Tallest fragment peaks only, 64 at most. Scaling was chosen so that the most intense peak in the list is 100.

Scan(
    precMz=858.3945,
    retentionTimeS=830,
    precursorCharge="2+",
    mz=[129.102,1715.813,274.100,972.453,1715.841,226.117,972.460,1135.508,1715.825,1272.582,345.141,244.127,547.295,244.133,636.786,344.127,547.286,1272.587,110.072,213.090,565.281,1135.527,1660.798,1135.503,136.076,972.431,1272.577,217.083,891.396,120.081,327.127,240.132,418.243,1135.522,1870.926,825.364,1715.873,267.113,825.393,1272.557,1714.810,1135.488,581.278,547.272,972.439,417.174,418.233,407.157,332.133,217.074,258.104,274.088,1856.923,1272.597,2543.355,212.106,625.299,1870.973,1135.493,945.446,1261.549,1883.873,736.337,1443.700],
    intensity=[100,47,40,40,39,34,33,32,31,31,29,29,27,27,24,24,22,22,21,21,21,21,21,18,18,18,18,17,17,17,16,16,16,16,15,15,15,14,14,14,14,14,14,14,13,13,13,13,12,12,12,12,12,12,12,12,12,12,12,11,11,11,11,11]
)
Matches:
1) SEGAVHYFYDESGVR (99%)
Chemical formula: C76H106N20O26
Theoretical neutral mass: 1714.7587 Da
Organism: Homo sapiens
Neutral mass: 1714.774 Da
Peak labels:
- 418.243: y4
- 547.286: y5
- 825.364: y7
- 972.439: y8
- 1135.503: y9
- 1272.557: y10
- 636.786: y10²⁺
- 217.083: b2
- 274.100: b3
- 345.141: b4
- 581.278: b6
- 891.396: b8
- 327.127: b4-H2O
- 226.117: int. SGV-H2O
- 244.127: int. SGV
- 258.104: int. EGA
- 547.272: int. VHYF
- 110.072: imm H
- 120.081: imm F
- 136.076: imm Y

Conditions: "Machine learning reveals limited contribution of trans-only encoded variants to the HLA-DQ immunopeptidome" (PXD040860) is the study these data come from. The sample was prepared from Homo sapiens. Conditions of this sample: run type: fraction series; strain: IHW09061; material: HLA-homozygous B lymphoblastoid cells; medium: RPMI with 15% fetal bovine serum and sodium pyruvate; extract: HLA-DQ-bound peptides (SPVL3 antibody affinity eluate); fraction: RP-HPLC fraction 20. Note that the peptides were measured with no protease digestion. What were the spectra measured on? TripleTOF 5600.